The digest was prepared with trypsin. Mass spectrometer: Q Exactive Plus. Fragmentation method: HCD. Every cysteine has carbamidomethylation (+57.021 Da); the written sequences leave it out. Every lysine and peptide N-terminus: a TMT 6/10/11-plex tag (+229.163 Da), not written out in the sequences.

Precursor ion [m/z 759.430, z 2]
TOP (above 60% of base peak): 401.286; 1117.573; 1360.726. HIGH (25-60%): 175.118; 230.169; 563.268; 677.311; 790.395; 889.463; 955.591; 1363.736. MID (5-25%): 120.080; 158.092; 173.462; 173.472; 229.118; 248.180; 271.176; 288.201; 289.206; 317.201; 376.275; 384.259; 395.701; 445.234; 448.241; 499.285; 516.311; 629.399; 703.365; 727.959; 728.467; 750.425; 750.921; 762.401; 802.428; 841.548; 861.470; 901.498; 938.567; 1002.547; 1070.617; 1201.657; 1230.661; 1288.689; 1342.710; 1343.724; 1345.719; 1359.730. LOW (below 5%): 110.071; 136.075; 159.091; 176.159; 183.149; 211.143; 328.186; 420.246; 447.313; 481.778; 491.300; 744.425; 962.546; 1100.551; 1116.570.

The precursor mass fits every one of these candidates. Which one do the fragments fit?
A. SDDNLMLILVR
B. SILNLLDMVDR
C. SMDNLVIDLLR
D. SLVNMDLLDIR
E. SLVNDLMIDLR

C: SMDNLVIDLLR. Tally of matched b and y ions: 4 for A, 4 for B, 19 for C, 11 for D and 8 for E.

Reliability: 0.99
Peak assignments: 175.118 y(1), 288.201 y(2), 401.286 y(3), 516.311 y(4), 629.399 y(5), 728.467 y(6), 841.548 y(7), 955.591 y(8), 1070.617 y(9), 1201.657 y(10), 317.201 b(1), 448.241 b(2), 563.268 b(3), 677.311 b(4), 790.395 b(5), 889.463 b(6), 1002.547 b(7), 1117.573 b(8), 1230.661 b(9), 158.092 y(1)-NH3, 271.176 y(2)-NH3, 384.259 y(3)-NH3, 499.285 y(4)-NH3, 938.567 y(8)-NH3, 1100.551 b(8)-NH3, 289.206 a(1), 420.246 a(2), 762.401 a(5), 861.470 a(6), 750.425 precursor-H2O 2+, 750.921 precursor-NH3 2+, 229.118 int ID, 328.186 int VID, 230.169 cleaved tag